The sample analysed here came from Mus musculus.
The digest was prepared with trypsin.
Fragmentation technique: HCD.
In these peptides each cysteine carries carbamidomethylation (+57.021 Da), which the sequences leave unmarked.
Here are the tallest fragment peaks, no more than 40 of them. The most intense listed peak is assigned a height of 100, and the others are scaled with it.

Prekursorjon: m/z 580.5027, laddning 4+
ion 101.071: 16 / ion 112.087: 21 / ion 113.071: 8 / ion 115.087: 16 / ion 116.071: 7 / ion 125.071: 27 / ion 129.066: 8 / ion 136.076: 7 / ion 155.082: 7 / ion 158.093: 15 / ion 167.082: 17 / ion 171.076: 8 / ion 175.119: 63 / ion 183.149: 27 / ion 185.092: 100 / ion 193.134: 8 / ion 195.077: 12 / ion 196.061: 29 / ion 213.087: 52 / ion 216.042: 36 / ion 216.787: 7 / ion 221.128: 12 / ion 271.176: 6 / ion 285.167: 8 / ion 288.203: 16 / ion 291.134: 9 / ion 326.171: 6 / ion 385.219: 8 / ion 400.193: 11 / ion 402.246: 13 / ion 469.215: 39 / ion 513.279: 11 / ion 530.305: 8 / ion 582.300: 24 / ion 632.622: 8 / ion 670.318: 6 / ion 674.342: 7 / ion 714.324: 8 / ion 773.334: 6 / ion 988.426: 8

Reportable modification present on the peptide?
Yes. On the peptide: phosphorylation on S8 and phosphorylation on Y15.

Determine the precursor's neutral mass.
Applying (m/z − 1.00728) × 4 yields 2317.982 Da.

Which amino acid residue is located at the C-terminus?
Residue: arginine (R).

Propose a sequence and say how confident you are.
1. DPLGARDS[+79.9663]PGRESQY[+79.9663]QNLR (prob. 0.98)

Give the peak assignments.
y1 (175.119) | y2 (288.203) | y3 (402.246) | y4 (530.305) | y5 (773.334) | y7 (988.426) | y11++ (714.324) | b2 (213.087) | b3 (326.171) | y1-NH3 (158.093) | y2-NH3 (271.176) | y3-NH3 (385.219) | y4-NH3 (513.279) | b2-H2O (195.077) | a2 (185.092) | int GA (129.066) | int PG (155.082) | int GAR (285.167) | int GARD (400.193) | immonium Q (101.071) | immonium R-NH3 (112.087) | immonium Y (136.076) | immonium Y(ph) (216.042)

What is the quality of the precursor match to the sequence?
From the calculated m/z, 580.5033, an error of -1.1 ppm follows.

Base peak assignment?
You are looking at a2 at m/z 185.092, which corresponds to the first 2 residues (DP), charge 1+, minus CO.

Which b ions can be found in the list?
b2 and b3.

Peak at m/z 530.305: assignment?
For m/z 530.305, the assignment is y4: the last 4 residues (QNLR), charge 1+.